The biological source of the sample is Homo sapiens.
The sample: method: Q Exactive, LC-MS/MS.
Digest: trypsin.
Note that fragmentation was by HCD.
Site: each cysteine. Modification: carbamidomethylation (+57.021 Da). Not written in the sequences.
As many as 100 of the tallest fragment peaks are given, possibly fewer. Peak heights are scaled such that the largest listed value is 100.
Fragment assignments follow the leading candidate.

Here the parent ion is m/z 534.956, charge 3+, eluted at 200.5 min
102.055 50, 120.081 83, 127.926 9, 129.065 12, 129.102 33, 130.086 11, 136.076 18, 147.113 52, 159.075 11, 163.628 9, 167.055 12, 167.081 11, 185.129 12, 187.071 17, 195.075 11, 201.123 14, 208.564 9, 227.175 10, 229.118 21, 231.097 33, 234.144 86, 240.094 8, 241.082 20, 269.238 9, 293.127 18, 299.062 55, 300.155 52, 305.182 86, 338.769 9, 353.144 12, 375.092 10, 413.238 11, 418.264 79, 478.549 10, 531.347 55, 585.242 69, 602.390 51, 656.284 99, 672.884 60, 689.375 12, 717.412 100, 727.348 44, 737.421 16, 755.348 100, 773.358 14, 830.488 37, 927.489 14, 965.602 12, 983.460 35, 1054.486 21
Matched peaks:
147.113,y1 +K
234.144,y2 +S
305.182,y3 +A
418.264,y4 +L
531.347,y5 +L
602.390,y6 +A
717.412,y7 +D
830.488,y8 +L
672.884,y13++
773.358,b7
129.102,y1-H2O
130.086,y1-NH3
201.123,y4-NH3++
241.082,b2-H2O
585.242,b5-H2O
293.127,b5-H2O++
656.284,b6-H2O
755.348,b7-H2O
983.460,b9-H2O
1054.486,b10-H2O
102.055,a1
231.097,a2
159.075,int(AS)
185.129,int(AL)
187.071,int(EG)
227.175,int(LL)
229.118,int(LD)
300.155,int(LDA)
413.238,int(LDAL)
Peptide: EEGMRAVLDALLASK
Certainty: 99%
Mods: none
Formula: C68H119N19O23S
Calculated mass: 1601.8447 Da
Explained intensity: 77%
Bonds covered: 9 of 14
Organism: Homo sapiens
Precursor neutral mass: 1601.846 Da
Order taken from the database: G3-V7